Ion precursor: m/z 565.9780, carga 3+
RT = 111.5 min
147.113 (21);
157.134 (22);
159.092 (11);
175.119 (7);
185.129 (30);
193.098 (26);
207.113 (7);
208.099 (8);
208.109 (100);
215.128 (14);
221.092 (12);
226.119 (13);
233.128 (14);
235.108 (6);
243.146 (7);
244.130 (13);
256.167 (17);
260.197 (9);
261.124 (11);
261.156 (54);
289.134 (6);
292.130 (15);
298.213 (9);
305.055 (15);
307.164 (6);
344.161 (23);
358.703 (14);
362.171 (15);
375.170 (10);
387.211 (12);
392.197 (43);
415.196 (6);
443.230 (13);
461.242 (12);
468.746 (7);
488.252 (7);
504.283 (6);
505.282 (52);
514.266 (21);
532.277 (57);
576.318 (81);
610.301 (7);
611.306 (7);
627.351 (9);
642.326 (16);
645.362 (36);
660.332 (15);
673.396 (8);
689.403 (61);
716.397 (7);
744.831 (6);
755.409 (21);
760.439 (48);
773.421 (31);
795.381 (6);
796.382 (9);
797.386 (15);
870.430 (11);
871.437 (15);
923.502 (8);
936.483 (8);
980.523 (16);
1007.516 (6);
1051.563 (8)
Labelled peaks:
- y1+, 147.113
- internal AI-CO, 157.134
- internal AI, 185.129
- internal GY-CO, 193.098
- internal YA-CO, 207.113
- internal GY, 221.092
- a2+, 233.128
- internal YA, 235.108
- y2-H2O+, 243.146
- y2-NH3+, 244.130
- internal AIA, 256.167
- b2+, 261.124
- y2+, 261.156
- internal AGY, 292.130
- internal LAL, 298.213
- b3-H2O+, 344.161
- b3+, 362.171
- y3-NH3+, 375.170
- y3+, 392.197
- b4-H2O+, 443.230
- b4+, 461.242
- y4-NH3+, 488.252
- a5+, 504.283
- y4+, 505.282
- b5-H2O+, 514.266
- b5+, 532.277
- y5+, 576.318
- b6-H2O+, 627.351
- b6+, 645.362
- y6+, 689.403
- b7+, 716.397
- b8-H2O+, 755.409
- y7+, 760.439
- b8+, 773.421
- y8+, 923.502
- b9+, 936.483
- y9+, 980.523
- b10+, 1007.516
- y10+, 1051.563
Shortlist:
* PYTVAIAGYALALMNK 0.99
Calculated monoisotopic mass: 1694.9066 Da
Mass error: +3.3 ppm
Bond coverage: 14 of 15
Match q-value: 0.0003
Protein: Complement C3 (C3, P01027)
Location: 1186-1201
Organism: Mus musculus
Order taken from the database: P1-Y2

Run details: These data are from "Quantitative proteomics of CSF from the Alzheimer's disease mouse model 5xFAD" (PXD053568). Organism(s): Mus musculus. The sample: material: cerebrospinal fluid. The peptides come from proteins digested with trypsin. Fragmentation: HCD; instrument: Q Exactive HF.